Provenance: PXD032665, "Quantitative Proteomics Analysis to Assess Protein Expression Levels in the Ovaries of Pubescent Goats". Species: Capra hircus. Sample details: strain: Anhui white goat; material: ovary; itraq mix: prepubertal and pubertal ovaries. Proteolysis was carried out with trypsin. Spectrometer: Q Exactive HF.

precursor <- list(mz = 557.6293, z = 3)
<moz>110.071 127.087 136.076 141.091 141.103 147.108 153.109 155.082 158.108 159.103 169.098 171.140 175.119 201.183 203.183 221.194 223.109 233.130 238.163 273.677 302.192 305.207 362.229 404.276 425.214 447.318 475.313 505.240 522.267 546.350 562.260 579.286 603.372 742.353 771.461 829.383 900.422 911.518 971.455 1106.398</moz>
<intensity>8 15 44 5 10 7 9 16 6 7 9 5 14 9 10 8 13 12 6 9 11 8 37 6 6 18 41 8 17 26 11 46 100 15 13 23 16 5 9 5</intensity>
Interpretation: [iTRAQ8plex]-GLAGPAASYGPYSR
Confidence: 99%
Mods: an iTRAQ 8-plex tag on the N-terminus
Calculated monoisotopic mass: 1669.8731 Da
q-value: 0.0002
Protein match: Forkhead box protein L2 (FOXL2, Q8MIP2)
Location: 248-261
Protein's organism: Capra hircus
Order not shown by the fragments: Y12-S13
Fragment matches:
y1 175.12
y3 425.21
y4 522.27
y5 579.29
y6 742.35
y7 829.38
y8 900.42
y9 971.46
b1 362.23
b2 475.31
b3 546.35
b4 603.37
b6 771.46
y4-NH3 505.24
y5-NH3 562.26
b8-H2O 911.52
a2 447.32
int(GP-CO) 127.09
int(PA-CO) 141.10
int(GP) 155.08
int(PA) 169.10
imm(Y) 136.08